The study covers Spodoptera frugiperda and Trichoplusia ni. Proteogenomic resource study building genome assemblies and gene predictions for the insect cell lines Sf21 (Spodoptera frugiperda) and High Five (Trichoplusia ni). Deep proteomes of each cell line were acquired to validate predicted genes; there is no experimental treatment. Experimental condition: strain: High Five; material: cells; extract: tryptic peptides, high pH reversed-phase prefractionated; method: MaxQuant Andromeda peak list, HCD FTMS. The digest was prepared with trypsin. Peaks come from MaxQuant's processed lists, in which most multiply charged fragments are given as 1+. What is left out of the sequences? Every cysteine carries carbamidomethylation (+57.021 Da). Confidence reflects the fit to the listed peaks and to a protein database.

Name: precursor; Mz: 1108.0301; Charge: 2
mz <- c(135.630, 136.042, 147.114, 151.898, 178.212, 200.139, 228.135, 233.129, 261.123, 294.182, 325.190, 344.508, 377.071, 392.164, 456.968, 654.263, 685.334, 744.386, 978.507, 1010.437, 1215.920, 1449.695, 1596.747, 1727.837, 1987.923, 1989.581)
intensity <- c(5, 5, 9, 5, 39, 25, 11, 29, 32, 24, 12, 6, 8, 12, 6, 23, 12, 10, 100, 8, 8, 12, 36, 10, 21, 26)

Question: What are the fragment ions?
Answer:
y1 +K	147.11
y2 +F	294.18
y6	744.39
y8 +PH	978.51
y12	1449.70
y13 +F	1596.75
y14 +M	1727.84
y16 +PY	1987.92
b2 +NL	228.14
b3 +P	325.19
a2	200.14
int PY-CO	233.13
int PY	261.12
int PYM	392.16
int PYMFD	654.26
int PHSTYV	685.33

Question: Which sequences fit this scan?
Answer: NLPYMFDNLEPHSTYVFK
Posterior probability: 99%
Not ruled out: nothing close

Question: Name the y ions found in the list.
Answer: y1, y2, y6, y8, y12, y13, y14 and y16.

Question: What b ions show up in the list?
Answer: b2 and b3.

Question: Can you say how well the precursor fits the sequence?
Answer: Theoretical m/z 1108.0301; mass error 0.0 ppm.

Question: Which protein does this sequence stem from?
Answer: protein-tyrosine-phosphatase (LOC113497970, A0A7E5VZB1, Trichoplusia ni), residues 400 to 417.